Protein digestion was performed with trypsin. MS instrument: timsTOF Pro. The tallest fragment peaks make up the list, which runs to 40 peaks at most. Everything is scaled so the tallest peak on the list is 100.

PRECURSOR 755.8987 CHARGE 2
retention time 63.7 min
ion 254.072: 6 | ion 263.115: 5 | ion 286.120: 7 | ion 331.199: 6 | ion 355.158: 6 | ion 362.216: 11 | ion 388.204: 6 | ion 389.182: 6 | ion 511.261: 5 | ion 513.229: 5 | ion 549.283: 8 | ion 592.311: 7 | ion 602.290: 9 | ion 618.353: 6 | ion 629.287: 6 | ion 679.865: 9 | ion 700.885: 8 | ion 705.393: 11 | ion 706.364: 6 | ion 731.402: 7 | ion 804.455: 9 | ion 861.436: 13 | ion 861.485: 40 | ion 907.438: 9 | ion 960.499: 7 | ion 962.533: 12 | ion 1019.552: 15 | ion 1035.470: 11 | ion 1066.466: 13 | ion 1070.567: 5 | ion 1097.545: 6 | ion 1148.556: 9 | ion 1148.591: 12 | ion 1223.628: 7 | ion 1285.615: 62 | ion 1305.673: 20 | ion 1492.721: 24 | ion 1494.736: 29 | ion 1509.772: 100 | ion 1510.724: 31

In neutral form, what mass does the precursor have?
Subtract 1.00728 from the m/z and multiply the result by 2: 1509.783 Da.

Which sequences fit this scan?
VSTGFGTGVSIVQMK
Estimated confidence: high, 99%

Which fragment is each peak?
  389.18 y3-NH3
  618.35 y5
  705.39 y6
  706.36 y14(2+)
  804.46 y7
  861.49 y8
  962.53 y9
  1019.55 y10
  1148.59 y11-H2O
  1223.63 y12

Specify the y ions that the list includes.
y5, y6, y7, y8, y9, y10, y12 and y14.

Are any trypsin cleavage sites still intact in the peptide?
Missed cleavages: none.

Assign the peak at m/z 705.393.
Peak at m/z 705.393, assigned y6: the last 6 residues (SIVQMK), charge 1+.

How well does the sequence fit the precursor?
Taking 755.9003 as the calculated m/z, the error equals -2.2 ppm.